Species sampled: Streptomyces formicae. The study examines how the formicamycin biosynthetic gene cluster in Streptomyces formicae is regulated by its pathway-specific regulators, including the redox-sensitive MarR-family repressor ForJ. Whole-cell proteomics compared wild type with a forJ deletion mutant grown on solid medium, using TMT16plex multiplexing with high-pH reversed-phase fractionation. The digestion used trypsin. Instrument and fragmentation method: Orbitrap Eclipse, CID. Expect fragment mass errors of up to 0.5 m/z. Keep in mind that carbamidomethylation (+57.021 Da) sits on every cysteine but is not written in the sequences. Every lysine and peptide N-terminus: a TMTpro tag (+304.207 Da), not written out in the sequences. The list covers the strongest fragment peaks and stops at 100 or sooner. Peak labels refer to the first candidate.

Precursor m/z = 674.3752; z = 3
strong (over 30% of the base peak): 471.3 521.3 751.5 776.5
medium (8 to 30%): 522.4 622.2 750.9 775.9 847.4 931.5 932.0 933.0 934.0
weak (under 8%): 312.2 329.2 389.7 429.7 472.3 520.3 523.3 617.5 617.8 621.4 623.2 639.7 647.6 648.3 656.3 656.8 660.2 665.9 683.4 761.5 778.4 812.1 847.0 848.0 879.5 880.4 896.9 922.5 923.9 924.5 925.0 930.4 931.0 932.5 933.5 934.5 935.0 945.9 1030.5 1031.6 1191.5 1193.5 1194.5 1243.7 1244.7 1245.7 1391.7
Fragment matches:
y5 471.3
y9 879.5
y13 1243.7
y15++ 750.9
b2 521.3
b4++ 389.7
b12++ 775.9
b14++ 847.0
b3 or y13++ 622.2
y5 M+1 472.3
b2 M+1 522.4
y9 M+1 880.4
Potential peptides:
1. TDTRPPVAPVPDAAPGR: 99%
PTMs: only the fixed ones; Precursor error: +0.6 ppm; Protein: histidine kinase (KY5_1134c, A0A291Q3G5); Protein positions: 921-937; Protein's organism: Streptomyces formicae; Observed mass: 2020.104 Da; Residues whose order the peaks leave open: T1-D2, T3-R4, P5-A8, P9-D12, P15-R17